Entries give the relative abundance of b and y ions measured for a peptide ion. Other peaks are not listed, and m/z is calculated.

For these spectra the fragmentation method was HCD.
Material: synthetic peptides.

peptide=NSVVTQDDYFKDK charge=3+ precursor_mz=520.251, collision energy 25
	147.113; 3 (y1)
	202.082; 21 (b2)
	262.140; 4 (y2)
	301.151; 17 (b3)
	350.687; 3 (y5²⁺)
	390.235; 3 (y3)
	400.219; 2 (b4)
	408.200; 3 (y6²⁺)
	465.714; 3 (y7²⁺)
	501.267; 2 (b5)
	529.743; 12 (y8²⁺)
	537.303; 5 (y4)
	580.267; 76 (y9²⁺)
	629.801; 100 (y10²⁺)
	679.335; 52 (y11²⁺)
	700.366; 4 (y5)
	722.851; 18 (y12²⁺)
	815.393; 3 (y6)
	930.420; 7 (y7)
	1058.479; 4 (y8)
	1159.527; 7 (y9)

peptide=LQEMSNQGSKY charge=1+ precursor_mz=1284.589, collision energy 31
	242.150; 47 (b2)
	310.176; 22 (y2)
	371.193; 100 (b3)
	397.208; 17 (y3)
	454.230; 40 (y4)
	502.233; 18 (b4)
	582.288; 31 (y5)
	589.265; 11 (b5)
	696.331; 70 (y6)
	703.308; 21 (b6)
	783.363; 66 (y7)
	831.367; 28 (b7)
	888.388; 17 (b8)
	914.404; 59 (y8)
	1043.446; 41 (y9)
	1103.515; 17 (b10)

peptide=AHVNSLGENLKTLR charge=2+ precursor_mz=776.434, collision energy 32
	175.119; 13 (y1)
	209.103; 100 (b2)
	308.172; 41 (b3)
	389.251; 6 (y3)
	422.215; 5 (b4)
	509.247; 6 (b5)
	517.346; 6 (y4)
	672.386; 11 (y12²⁺)
	740.915; 19 (y13²⁺)
	744.473; 6 (y6)
	873.515; 6 (y7)
	930.537; 36 (y8)
	1043.621; 17 (y9)
	1130.653; 18 (y10)
	1244.696; 69 (y11)
	1343.764; 55 (y12)

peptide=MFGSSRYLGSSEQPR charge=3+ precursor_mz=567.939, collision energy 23
	279.116; 13 (b2)
	336.138; 1 (b3)
	400.230; 1 (y3)
	471.729; 2 (b8²⁺)
	529.273; 1 (y4)
	616.305; 1 (y5)
	640.323; 4 (y11²⁺)
	683.839; 5 (y12²⁺)
	703.337; 4 (y6)
	712.350; 100 (y13²⁺)
	760.358; 5 (y7)
	785.884; 40 (y14²⁺)

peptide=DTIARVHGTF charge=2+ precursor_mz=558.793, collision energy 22
	166.086; 10 (y1)
	217.082; 9 (b2)
	267.134; 7 (y2)
	324.155; 16 (y3)
	330.166; 4 (b3)
	394.214; 3 (y7²⁺)
	397.219; 28 (b7²⁺)
	401.203; 2 (b4)
	425.730; 19 (b8²⁺)
	450.756; 18 (y8²⁺)
	461.214; 17 (y4)
	476.254; 100 (b9²⁺)
	501.280; 24 (y9²⁺)
	557.304; 7 (b5)
	560.283; 5 (y5)
	656.373; 19 (b6)
	716.384; 7 (y6)
	787.421; 24 (y7)
	793.432; 42 (b7)
	850.453; 8 (b8)
	900.505; 10 (y8)
	951.501; 3 (b9)

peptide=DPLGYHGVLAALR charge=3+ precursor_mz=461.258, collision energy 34
	175.119; 21 (y1)
	213.087; 33 (b2)
	272.184; 3 (y5²⁺)
	288.203; 7 (y2)
	326.171; 7 (b3)
	342.161; 3 (b6²⁺)
	359.240; 23 (y3)
	370.672; 4 (b7²⁺)
	383.193; 3 (b4)
	418.759; 100 (y8²⁺)
	430.277; 55 (y4)
	500.290; 8 (y9²⁺)
	528.801; 48 (y10²⁺)
	543.361; 57 (y5)
	546.256; 1 (b5)
	585.343; 41 (y11²⁺)
	633.870; 3 (y12²⁺)
	642.430; 15 (y6)
	699.451; 71 (y7)
	740.336; 3 (b7)
	836.510; 9 (y8)
	839.405; 2 (b8)
	1056.595; 1 (y10)

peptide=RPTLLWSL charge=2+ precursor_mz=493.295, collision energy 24
	132.102; 27 (y1)
	219.134; 80 (y2)
	254.161; 3 (b2)
	291.192; 2 (b5²⁺)
	355.209; 1 (b3)
	384.232; 14 (b6²⁺)
	405.213; 13 (y3)
	427.748; 26 (b7²⁺)
	468.293; 10 (b4)
	518.297; 2 (y4)
	581.377; 56 (b5)
	767.456; 100 (b6)
	854.488; 44 (b7)

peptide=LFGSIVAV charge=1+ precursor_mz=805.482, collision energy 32
	189.123; 11 (y2)
	261.160; 63 (b2)
	288.192; 9 (y3)
	318.181; 34 (b3)
	405.213; 100 (b4)
	518.297; 37 (b5)
	617.366; 14 (b6)
	688.403; 6 (b7)

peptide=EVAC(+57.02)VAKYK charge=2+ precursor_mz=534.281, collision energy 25
	147.113; 33 (y1)
	229.118; 42 (b2)
	300.155; 10 (b3)
	310.176; 34 (y2)
	384.707; 16 (y6²⁺)
	420.226; 71 (y7²⁺)
	438.271; 17 (y3)
	460.186; 9 (b4)
	469.760; 20 (y8²⁺)
	509.308; 42 (y4)
	559.254; 9 (b5)
	608.377; 31 (y5)
	630.292; 7 (b6)
	758.387; 5 (b7)
	768.407; 40 (y6)
	839.444; 100 (y7)
	921.450; 13 (b8)
	938.513; 2 (y8)

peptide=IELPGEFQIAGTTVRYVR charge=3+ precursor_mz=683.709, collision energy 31
	175.119; 3 (y1)
	243.134; 51 (b2)
	356.218; 4 (b3)
	476.272; 1 (y8²⁺)
	511.791; 3 (y9²⁺)
	568.333; 5 (y10²⁺)
	632.362; 5 (y11²⁺)
	705.896; 12 (y12²⁺)
	770.418; 5 (y13²⁺)
	798.928; 20 (y14²⁺)
	847.455; 100 (y15²⁺)
	903.997; 17 (y16²⁺)
	968.518; 5 (y17²⁺)

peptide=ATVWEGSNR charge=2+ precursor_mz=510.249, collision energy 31
	173.092; 13 (b2)
	175.119; 4 (y1)
	272.160; 1 (b3)
	289.162; 1 (y2)
	374.672; 6 (y6²⁺)
	376.194; 3 (y3)
	424.206; 2 (y7²⁺)
	433.215; 48 (y4)
	458.240; 4 (b4)
	562.258; 62 (y5)
	587.282; 1 (b5)
	748.337; 100 (y6)
	847.406; 24 (y7)
	948.453; 1 (y8)

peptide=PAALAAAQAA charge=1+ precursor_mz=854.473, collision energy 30
	161.092; 1 (y2)
	169.097; 31 (b2)
	240.134; 13 (b3)
	353.218; 84 (b4)
	360.188; 6 (y4)
	424.255; 100 (b5)
	431.225; 3 (y5)
	495.293; 85 (b6)
	502.262; 2 (y6)
	566.330; 13 (b7)
	686.383; 2 (y8)
	694.388; 54 (b8)
	765.425; 16 (b9)